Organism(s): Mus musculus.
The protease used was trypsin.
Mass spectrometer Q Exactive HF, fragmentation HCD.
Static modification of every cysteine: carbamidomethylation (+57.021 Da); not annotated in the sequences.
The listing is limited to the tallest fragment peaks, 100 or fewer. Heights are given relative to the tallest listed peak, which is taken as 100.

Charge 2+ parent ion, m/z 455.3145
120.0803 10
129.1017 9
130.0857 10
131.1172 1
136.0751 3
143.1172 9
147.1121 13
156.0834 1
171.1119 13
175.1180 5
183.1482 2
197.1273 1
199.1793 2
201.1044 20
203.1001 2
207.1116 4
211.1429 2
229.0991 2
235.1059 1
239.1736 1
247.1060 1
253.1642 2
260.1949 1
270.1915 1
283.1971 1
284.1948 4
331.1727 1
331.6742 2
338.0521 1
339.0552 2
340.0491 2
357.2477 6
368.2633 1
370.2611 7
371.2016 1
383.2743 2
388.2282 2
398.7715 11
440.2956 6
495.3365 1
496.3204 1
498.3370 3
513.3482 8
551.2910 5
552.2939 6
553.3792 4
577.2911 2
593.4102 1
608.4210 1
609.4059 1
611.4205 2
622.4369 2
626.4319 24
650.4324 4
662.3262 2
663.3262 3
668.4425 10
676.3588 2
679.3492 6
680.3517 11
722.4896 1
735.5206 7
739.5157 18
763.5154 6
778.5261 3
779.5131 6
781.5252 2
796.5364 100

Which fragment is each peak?
147.1121 = y1 +K | 260.1949 = y2 +L | 357.2477 = y3 +P | 513.3482 = y4 +R | 626.4319 = y5 +L | 739.5157 = y6 +L | 370.2611 = y6²⁺ | 796.5364 = y7 +G | 398.7715 = y7²⁺ | 171.1119 = b2 +IG | 284.1948 = b3 +L | 553.3792 = b5 +LR | 650.4324 = b6 +P | 763.5154 = b7 +L | 129.1017 = y1-H2O | 130.0857 = y1-NH3 | 495.3365 = y4-H2O | 496.3204 = y4-NH3 | 609.4059 = y5-NH3 | 722.4896 = y6-NH3 | 779.5131 = y7-NH3 | 143.1172 = a2 | 622.4369 = a6 | 735.5206 = a7 | 183.1482 = internal PL-CO | 211.1429 = internal PL | 270.1915 = internal LR | 383.2743 = internal LLR | 440.2956 = internal GLLR

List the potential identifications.
IGLLRPLK
Probability: 99%

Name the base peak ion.
For m/z 796.5364, the assignment is y7: the last 7 residues (GLLRPLK), charge 1+.

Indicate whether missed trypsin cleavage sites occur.
None.

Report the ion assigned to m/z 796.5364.
For m/z 796.5364, the assignment is y7: the last 7 residues (GLLRPLK), charge 1+.